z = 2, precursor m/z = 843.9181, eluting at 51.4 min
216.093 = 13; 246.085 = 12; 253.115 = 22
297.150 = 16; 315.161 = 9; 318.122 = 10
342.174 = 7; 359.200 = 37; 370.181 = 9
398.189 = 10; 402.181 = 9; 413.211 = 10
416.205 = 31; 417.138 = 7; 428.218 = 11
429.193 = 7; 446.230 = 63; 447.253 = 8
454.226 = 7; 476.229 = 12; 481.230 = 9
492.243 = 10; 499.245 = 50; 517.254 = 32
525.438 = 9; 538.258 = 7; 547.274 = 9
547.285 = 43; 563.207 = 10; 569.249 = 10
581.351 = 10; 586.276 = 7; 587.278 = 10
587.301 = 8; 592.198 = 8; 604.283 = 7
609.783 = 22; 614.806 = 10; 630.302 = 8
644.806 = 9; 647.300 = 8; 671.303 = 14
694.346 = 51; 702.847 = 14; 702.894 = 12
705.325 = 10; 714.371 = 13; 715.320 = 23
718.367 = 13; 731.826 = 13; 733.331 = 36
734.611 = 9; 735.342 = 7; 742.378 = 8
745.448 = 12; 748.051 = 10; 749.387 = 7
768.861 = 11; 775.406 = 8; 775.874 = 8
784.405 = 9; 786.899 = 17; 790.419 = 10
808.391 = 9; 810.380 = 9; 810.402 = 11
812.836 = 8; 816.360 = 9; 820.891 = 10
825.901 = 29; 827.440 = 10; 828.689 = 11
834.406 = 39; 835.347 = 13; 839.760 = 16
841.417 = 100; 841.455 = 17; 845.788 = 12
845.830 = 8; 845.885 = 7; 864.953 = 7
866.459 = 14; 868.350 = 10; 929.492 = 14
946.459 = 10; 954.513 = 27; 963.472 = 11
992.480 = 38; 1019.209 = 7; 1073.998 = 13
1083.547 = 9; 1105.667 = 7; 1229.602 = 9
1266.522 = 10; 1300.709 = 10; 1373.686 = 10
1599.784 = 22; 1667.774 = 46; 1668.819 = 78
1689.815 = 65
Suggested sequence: [Carbamidomethyl]-GTVTTSEIFFTSPSR
P(correct): 90%
Calculated monoisotopic mass: 1685.8261 Da
Backbone bonds with an ion: 12 of 14
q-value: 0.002
Observed mass: 1685.822 Da
Marked peaks: y3 at 359.200; y4 at 446.230; y5 at 547.285; y6 at 694.346; y7 at 841.417; y8 at 954.513; y9 at 1083.547; y14(2+) at 786.899; b2 at 216.093; b3 at 315.161; b4 at 416.205; b5 at 517.254; b6 at 604.283; b7 at 733.331; y3-17 at 342.174; y4-18 at 428.218; b3-18 at 297.150; b5-18 at 499.245; b6-18 at 586.276; b7-18 at 715.320

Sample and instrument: Enzymatic digestion was performed using trypsin.